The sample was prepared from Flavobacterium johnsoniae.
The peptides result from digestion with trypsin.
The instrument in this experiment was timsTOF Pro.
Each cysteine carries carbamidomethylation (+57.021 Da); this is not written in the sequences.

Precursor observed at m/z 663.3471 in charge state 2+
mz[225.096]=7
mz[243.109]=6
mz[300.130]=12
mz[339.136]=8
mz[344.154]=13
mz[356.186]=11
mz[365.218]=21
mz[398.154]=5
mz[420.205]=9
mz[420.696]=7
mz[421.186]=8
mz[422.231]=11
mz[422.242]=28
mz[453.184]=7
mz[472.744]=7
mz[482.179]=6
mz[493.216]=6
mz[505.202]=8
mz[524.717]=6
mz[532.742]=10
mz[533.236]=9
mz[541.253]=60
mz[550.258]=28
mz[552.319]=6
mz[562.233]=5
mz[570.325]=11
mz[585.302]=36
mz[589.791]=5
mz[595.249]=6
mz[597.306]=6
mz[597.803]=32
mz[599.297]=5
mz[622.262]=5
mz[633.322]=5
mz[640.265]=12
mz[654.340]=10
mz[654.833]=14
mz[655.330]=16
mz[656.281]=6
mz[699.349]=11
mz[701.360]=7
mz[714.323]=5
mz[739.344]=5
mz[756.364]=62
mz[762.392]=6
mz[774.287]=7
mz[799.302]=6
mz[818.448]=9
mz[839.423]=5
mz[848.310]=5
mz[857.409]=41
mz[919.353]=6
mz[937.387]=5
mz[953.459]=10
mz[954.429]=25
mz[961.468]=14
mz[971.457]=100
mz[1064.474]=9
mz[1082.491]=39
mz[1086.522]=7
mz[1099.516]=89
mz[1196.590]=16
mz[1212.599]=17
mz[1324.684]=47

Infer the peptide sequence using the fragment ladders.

Precursor at m/z 663.3471 and 2+, hence neutral mass 1324.680 Da.

We read the y series from the C-terminus, starting from water plus a proton (19.018):
y? 365.218: +346.200 = residues left unassigned
y? 422.242: +57.024 = G
y? 585.302: +163.060 = Y
y? 699.349: +114.047 = N
y? 756.364: +57.015 = G
y? 857.409: +101.045 = T
y? 971.457: +114.048 = N
y? 1099.516: +128.059 = Q
y? 1212.599: +113.083 = L/I
Gap from the last y ion to MH+: 113.09 = L/I

b fragments, read from the N-terminus, starting with one proton (1.007):
b? 570.325: +569.318 = residues left unassigned
b? 961.468: +391.143 = residues left unassigned
What remains between the final b ion and the whole peptide (MH+, less water)? 346.21 = residues left unassigned

These steps get as far as LLQNTGNYG[346.200 Da], leaving the gaps open. L is written for L/I.

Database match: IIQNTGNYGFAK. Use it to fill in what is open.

The gap of 346.200 is FAK, calculated 346.200.
Whole peptide: calculated 1324.678 Da, measured 1324.680.

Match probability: 99%
Ions assigned: 243.109 = int QN | 344.154 = int QNT | 365.218 = y(3)+ | 420.205 = y(8)-H2O++ | 420.696 = y(8)-NH3++ | 422.242 = y(4)+ | 541.253 = y(10)-H2O++ | 550.258 = y(10)++ | 552.319 = b(5)-H2O+ | 570.325 = b(5)+ | 585.302 = y(5)+ | 597.803 = y(11)-H2O++ | 654.340 = precursor-H2O++ | 654.833 = precursor-NH3++ | 655.330 = precursor-NH3++ isotope | 699.349 = y(6)+ | 739.344 = y(7)-NH3+ | 756.364 = y(7)+ | 857.409 = y(8)+ | 953.459 = y(9)-H2O+ | 954.429 = y(9)-NH3+ | 961.468 = b(9)+ | 971.457 = y(9)+ | 1082.491 = y(10)-NH3+ | 1099.516 = y(10)+ | 1212.599 = y(11)+